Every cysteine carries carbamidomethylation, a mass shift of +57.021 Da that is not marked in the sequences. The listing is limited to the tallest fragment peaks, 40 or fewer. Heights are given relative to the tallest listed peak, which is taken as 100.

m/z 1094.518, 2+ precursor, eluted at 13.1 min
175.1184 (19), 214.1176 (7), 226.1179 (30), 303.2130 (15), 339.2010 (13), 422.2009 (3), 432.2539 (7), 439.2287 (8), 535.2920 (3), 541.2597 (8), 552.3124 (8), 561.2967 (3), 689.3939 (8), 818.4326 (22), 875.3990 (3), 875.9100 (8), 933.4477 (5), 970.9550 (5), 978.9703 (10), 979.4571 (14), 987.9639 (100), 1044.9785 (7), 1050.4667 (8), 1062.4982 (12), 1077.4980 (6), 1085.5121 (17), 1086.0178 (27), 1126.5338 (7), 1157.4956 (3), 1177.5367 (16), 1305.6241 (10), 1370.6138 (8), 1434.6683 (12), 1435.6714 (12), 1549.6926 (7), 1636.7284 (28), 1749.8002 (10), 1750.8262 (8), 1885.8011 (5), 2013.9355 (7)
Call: VNPQISDEKDEDEKEEKR 99%
Mods: none
Molecular formula: C89H146N26O38
Explained intensity: 93%
Bonds covered: 16 of 17
Neutral mass: 2187.021 Da
Ion assignments: 175.1184 y1, 214.1176 b2, 226.1179 internal PQ, 303.2130 y2, 339.2010 internal PQI, 422.2009 b4-NH3, 432.2539 y3, 439.2287 b4, 535.2920 b5-NH3, 541.2597 internal PQISD, 552.3124 b5, 561.2967 y4, 689.3939 y5, 818.4326 y6, 875.3990 y14++, 933.4477 y7, 978.9703 y16-H2O++, 979.4571 y16-NH3++, 987.9639 y16++, 1044.9785 y17++, 1062.4982 y8, 1085.5121 precursor-H2O++, 1086.0178 precursor-NH3++, 1126.5338 b10, 1177.5367 y9, 1305.6241 y10, 1370.6138 b12, 1434.6683 y11, 1435.6714 y11 isotope, 1549.6926 y12, 1636.7284 y13, 1749.8002 y14, 1885.8011 b16, 2013.9355 b17

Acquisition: The biological source of the sample is Homo sapiens. Sample conditions: strain: K562; treatment: none (nuclear proteome); extract: nuclear extract, FASP digest; method: label-free, SAX fractionation; fraction: SAX pH 4. Enzyme: trypsin. Fragment ions were generated by HCD.